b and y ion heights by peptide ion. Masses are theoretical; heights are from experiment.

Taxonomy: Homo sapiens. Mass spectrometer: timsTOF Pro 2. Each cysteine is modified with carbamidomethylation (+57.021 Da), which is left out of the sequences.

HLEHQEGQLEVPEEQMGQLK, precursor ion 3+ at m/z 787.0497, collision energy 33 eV
- 260.197, 27 "y2"
- 416.191, 44 "b7^2+"
- 445.277, 32 "y4"
- 480.220, 62 "b8^2+"
- 517.252, 43 "b4"
- 530.261, 93 "y9^2+"
- 536.762, 61 "b9^2+"
- 576.317, 40 "y5"
- 579.795, 44 "y10^2+"
- 601.283, 62 "b10^2+"
- 644.316, 22 "y11^2+"
- 650.818, 100 "b11^2+"
- 699.344, 53 "b12^2+"
- 700.858, 17 "y12^2+"
- 704.376, 46 "y6"
- 774.353, 38 "b6"
- 793.398, 61 "y14^2+"
- 831.374, 21 "b7"
- 833.419, 22 "y7"
- 957.936, 32 "b16^2+"
- 959.433, 24 "b8"
- 962.461, 32 "y8"
- 1050.476, 23 "b18^2+"
- 1059.514, 58 "y9"
- 1072.517, 19 "b9"
- 1107.018, 20 "b19^2+"
- 1158.582, 32 "y10"
- 1201.560, 19 "b10"
- 1287.625, 25 "y11"
- 1300.628, 25 "b11"
- 1400.709, 20 "y12"

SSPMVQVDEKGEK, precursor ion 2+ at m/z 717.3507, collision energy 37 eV
- 272.124, 70 "b3"
- 403.165, 100 "b4"
- 461.272, 57 "y4"
- 804.410, 47 "y7"
- 932.468, 52 "y8"
- 1031.537, 36 "y9"

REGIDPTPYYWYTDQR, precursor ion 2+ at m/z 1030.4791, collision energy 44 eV
- 303.178, 97 "y2"
- 456.257, 29 "b4"
- 571.283, 76 "b5"
- 1031.458, 100 "y7"
- 1489.675, 40 "y11"

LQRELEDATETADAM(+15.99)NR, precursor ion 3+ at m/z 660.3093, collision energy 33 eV
- 289.162, 40 "y2"
- 527.294, 42 "b4"
- 622.261, 51 "y5"
- 643.815, 63 "b11^2+"
- 769.420, 100 "b6"
- 794.346, 16 "y7"
- 884.447, 62 "b7"
- 923.389, 12 "y8"
- 1024.436, 58 "y9"
- 1056.532, 32 "b9"
- 1185.575, 36 "b10"

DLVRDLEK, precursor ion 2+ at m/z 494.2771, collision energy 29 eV
- 389.239, 100 "y3"
- 484.288, 55 "b4"
- 504.266, 65 "y4"
- 599.315, 27 "b5"
- 660.367, 38 "y5"
- 712.399, 54 "b6"
- 759.436, 68 "y6"
- 841.441, 37 "b7"

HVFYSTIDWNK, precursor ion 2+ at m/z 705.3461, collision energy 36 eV
- 447.235, 38 "y3"
- 547.266, 100 "b4"
- 735.346, 63 "b6"
- 848.430, 18 "b7"
- 1026.489, 27 "y8"
- 1173.557, 69 "y9"
- 1272.626, 49 "y10"

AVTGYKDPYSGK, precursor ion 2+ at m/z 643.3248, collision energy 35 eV
- 291.166, 57 "y3"
- 329.182, 50 "b4"
- 551.282, 100 "y5"
- 620.340, 35 "b6"
- 666.309, 28 "y6"
- 735.367, 17 "b7"
- 794.404, 69 "y7"
- 957.468, 25 "y8"
- 995.483, 36 "b9"
- 1014.489, 48 "y9"
- 1082.515, 20 "b10"
- 1115.537, 58 "y10"

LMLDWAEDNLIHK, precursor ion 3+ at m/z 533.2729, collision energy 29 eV
- 245.132, 98 "b2"
- 284.172, 57 "y2"
- 397.256, 88 "y3"
- 470.248, 67 "y8^2+"
- 510.340, 59 "y4"
- 563.288, 100 "y9^2+"
- 620.801, 71 "y10^2+"
- 624.383, 42 "y5"
- 677.344, 61 "y11^2+"
- 730.359, 28 "b6"
- 739.410, 61 "y6"
- 742.864, 67 "y12^2+"
- 868.452, 41 "y7"
- 939.489, 98 "y8"
- 1088.472, 56 "b9"
- 1125.569, 79 "y9"
- 1201.556, 42 "b10"
- 1240.596, 43 "y10"